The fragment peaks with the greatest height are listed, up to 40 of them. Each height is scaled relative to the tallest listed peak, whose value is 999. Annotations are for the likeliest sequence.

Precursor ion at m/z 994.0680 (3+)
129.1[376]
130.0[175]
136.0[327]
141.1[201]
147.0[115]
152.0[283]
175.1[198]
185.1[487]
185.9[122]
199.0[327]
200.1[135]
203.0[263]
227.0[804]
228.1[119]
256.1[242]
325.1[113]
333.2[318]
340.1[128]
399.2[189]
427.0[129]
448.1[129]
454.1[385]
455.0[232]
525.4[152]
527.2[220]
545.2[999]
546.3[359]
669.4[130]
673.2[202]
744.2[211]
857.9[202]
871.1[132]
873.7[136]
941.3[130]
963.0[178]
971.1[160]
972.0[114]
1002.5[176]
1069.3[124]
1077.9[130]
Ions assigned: no assignments
What it could be: none found

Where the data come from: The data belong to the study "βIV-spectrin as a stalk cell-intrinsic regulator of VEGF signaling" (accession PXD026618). The specimen is from Mus musculus. The sample: material: endothelial cells; extract: phosphopeptide enrichment, TiO2. Data acquired on Orbitrap Fusion Lumos. Expect fragment mass errors of up to 0.5 m/z.